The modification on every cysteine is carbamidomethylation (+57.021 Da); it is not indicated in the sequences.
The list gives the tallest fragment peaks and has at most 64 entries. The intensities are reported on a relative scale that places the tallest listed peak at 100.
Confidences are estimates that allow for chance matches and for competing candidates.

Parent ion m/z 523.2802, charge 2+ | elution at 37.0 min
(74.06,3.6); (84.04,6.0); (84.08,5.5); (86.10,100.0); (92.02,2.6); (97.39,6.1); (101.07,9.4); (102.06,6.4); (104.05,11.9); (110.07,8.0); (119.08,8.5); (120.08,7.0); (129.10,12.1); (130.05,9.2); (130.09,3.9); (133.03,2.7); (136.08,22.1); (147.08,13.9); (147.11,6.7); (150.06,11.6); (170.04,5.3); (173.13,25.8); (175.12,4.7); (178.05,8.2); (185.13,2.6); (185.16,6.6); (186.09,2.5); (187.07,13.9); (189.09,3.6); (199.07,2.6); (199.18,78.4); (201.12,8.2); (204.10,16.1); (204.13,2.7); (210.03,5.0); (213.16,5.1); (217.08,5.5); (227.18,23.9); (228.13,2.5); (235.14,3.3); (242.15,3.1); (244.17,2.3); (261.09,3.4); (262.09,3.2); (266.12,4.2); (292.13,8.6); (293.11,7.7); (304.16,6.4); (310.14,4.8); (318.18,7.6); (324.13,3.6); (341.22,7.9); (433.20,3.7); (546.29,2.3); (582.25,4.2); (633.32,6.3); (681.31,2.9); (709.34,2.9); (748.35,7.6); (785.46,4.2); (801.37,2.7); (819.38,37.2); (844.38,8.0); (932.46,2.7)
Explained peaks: immonium L/I 86.10; a2 199.18; y8 819.38; internal SL-CO 173.13; b2 227.18; internal AD 187.07; y1-H2O 129.10; internal SL 201.12; y7 748.35; y3 318.18; y1 147.11; y6 633.32; immonium K-NH3 84.08; y1-NH3 130.09; y4 433.20; y2 204.13; y9 932.46; y8-H2O 801.37; internal IA 185.13; y5 546.29
Suggested sequence: LIADSLDNGK
Assignment confidence: 99%
Modifications: none | Matched intensity: 56% | Cleavages seen: 9 of 9 | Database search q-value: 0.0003 | Protein match: Thymidine phosphorylase (PLOB_00002788, A0ABN8N7H6) | Protein's organism: Porites lobata | Stretches of unproven order: none

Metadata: Sample species: Porites lobata. Recorded for this sample: material: coral fragment; extract: host S9 post-mitochondrial protein fraction, tryptic digest. Proteins were digested with trypsin. Mass spectrometer: Q Exactive. Fragmentation method: HCD.